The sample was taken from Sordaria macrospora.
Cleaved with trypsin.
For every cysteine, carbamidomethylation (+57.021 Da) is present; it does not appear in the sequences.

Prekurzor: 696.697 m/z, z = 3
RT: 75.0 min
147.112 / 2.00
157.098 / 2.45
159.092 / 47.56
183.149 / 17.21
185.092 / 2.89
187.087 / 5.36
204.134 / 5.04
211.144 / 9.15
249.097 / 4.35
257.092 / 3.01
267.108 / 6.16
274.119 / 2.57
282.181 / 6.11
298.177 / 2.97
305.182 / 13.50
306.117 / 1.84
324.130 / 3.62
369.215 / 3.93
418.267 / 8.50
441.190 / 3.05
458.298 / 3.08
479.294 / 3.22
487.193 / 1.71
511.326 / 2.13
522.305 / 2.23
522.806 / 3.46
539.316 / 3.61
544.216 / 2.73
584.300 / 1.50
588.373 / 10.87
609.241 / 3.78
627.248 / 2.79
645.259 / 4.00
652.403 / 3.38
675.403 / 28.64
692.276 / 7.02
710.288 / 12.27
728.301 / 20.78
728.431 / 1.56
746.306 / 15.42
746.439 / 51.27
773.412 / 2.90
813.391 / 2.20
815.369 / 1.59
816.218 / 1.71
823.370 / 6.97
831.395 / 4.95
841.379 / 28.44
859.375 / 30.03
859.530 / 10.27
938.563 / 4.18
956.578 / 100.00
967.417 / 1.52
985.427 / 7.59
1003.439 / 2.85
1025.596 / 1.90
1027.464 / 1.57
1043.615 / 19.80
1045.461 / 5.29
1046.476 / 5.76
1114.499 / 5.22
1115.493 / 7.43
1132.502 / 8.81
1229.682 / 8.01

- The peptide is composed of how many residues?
  A total of 20 residues.

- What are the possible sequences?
  EHGYGTTIWSPLASGLLTGK
ID confidence: firm, 99%

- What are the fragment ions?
  y1 = 147.112; y2 = 204.134; y3 = 305.182; y4 = 418.267; y6 = 588.373; y7 = 675.403; y8 = 746.439; y9 = 859.530; y10 = 956.578; y11 = 1043.615; y11^2 = 522.305; y12 = 1229.682; b2 = 267.108; b3 = 324.130; b4 = 487.193; b5 = 544.216; b6 = 645.259; b7 = 746.306; b9 = 1045.461; b10 = 1132.502; y8-H2O = 728.431; y10-H2O = 938.563; y11-H2O = 1025.596; b2-H2O = 249.097; b3-H2O = 306.117; b6-H2O = 627.248; b7-H2O = 728.301; b8-H2O = 841.379; b9-H2O = 1027.464; b10-H2O = 1114.499; SP-CO internal = 157.098; PL-CO internal = 183.149; SP internal = 185.092; PL internal = 211.144; WS internal = 274.119; PLA internal = 282.181; SPL internal = 298.177; SPLA internal = 369.215; PLASGL internal = 539.316; W immonium = 159.092

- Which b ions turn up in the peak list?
  b2, b3, b4, b5, b6, b7, b9 and b10.